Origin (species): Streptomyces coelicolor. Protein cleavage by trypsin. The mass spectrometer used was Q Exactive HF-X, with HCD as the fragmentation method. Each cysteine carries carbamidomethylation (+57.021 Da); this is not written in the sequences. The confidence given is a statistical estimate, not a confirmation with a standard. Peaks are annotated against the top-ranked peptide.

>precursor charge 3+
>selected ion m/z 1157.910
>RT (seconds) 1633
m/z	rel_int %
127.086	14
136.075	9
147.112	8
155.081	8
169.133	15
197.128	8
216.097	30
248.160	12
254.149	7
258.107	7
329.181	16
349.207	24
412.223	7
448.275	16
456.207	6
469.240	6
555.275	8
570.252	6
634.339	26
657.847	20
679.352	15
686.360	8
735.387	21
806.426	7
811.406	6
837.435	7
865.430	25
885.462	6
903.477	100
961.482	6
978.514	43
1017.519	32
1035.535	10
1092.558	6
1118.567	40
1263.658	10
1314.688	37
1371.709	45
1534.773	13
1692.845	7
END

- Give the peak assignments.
  127.086 [internal GP-CO], 136.075 [Y immonium], 147.112 [y1], 155.081 [internal GP], 169.133 [internal PV-CO], 197.128 [internal PV], 216.097 [b2], 248.160 [y2], 254.149 [internal GPV], 258.107 [internal AEG], 329.181 [b3], 349.207 [y3], 448.275 [y4], 456.207 [internal PATGE], 555.275 [internal PATGEV], 634.339 [y6], 657.847 [y13²⁺], 679.352 [b6], 686.360 [y14²⁺], 735.387 [y7], 806.426 [y8], 811.406 [b15²⁺], 837.435 [a7], 865.430 [b7], 885.462 [y9-H2O], 903.477 [y9], 961.482 [b8-NH3], 978.514 [b8], 1017.519 [y10], 1035.535 [b9], 1092.558 [b10], 1118.567 [y11], 1263.658 [b11], 1314.688 [y13], 1371.709 [y14], 1534.773 [y15], 1692.845 [b16]

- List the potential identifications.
  TNIVNHWIGGK[Carbamyl]TAEGASGTYGPVTNPATGEVTTK - fairly confident

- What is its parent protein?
  methylmalonate-semialdehyde dehydrogenase (CoA acylating) (msdA, Q9L1J1), residues 2 to 35.

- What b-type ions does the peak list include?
  b2, b3, b6, b7, b8, b9, b10, b11, b15 and b16.

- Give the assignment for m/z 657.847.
  The annotation at m/z 657.847 is y13²⁺, which stands for the last 13 residues (PVTNPATGEVTTK), charge 2+.